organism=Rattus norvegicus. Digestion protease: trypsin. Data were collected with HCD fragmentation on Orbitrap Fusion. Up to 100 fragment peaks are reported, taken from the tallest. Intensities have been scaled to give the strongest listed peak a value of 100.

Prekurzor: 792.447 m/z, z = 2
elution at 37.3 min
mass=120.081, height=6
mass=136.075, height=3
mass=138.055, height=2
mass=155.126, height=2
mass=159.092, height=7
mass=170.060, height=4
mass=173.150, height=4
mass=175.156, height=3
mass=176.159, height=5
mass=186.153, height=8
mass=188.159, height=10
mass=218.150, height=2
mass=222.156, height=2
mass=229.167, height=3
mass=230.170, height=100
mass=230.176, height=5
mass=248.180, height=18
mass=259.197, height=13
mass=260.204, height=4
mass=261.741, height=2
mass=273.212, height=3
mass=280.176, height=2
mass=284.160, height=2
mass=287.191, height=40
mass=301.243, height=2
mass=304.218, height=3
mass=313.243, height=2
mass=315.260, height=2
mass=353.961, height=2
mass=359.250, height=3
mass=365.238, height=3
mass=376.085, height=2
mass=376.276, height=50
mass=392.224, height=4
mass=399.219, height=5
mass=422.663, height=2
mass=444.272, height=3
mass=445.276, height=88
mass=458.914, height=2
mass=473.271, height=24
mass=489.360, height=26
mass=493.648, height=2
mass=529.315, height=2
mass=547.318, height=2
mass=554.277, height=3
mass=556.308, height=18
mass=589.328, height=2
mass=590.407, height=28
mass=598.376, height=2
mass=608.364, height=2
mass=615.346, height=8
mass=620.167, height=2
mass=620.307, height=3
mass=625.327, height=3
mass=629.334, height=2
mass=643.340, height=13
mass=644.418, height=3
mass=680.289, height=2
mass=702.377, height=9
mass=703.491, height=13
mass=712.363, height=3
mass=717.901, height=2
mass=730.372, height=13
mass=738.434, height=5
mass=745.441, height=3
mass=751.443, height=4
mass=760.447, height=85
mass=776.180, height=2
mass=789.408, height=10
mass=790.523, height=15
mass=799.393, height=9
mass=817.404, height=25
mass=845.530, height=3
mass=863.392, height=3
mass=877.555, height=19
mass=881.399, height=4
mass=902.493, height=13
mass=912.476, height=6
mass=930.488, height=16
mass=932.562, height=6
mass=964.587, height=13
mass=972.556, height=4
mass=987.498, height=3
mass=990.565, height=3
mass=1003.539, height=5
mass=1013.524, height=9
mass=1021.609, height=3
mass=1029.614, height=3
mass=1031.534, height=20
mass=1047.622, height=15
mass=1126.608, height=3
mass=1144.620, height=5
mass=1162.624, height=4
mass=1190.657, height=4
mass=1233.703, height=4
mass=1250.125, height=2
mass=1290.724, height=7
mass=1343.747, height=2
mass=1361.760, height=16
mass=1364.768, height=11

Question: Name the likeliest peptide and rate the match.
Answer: [TMT6plex]-GWM[Oxidation]SSSLTLK[TMT6plex]
Estimated probability: 99%

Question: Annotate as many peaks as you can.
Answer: 376.276 -> y1+; 489.360 -> y2+; 590.407 -> y3+; 703.491 -> y4+; 790.523 -> y5+; 877.555 -> y6+; 964.587 -> y7+; 287.191 -> b1+; 473.271 -> b2+; 620.307 -> b3+; 881.399 -> b6+; 359.250 -> y1-NH3+; 1047.622 -> y8-CH4SO+; 1233.703 -> y9-CH4SO+; 556.308 -> b3-CH4SO+; 643.340 -> b4-CH4SO+; 730.372 -> b5-CH4SO+; 817.404 -> b6-CH4SO+; 863.392 -> b6-H2O+; 930.488 -> b7-CH4SO+; 1031.534 -> b8-CH4SO+; 1144.620 -> b9-CH4SO+; 259.197 -> a1+; 445.276 -> a2+; 760.447 -> precursor-CH4SO++; 159.092 -> imm(W); 230.170 -> cleaved tag

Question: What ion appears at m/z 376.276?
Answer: m/z 376.276 is assigned as y1+, that is, the last residue (K), charge 1+.

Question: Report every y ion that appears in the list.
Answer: y1, y2, y3, y4, y5, y6 and y7.

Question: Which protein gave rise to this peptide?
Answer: Basal cell adhesion molecule (Bcam, Q9ESS6), residues 497 to 506.

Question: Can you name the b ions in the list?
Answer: b1, b2, b3 and b6.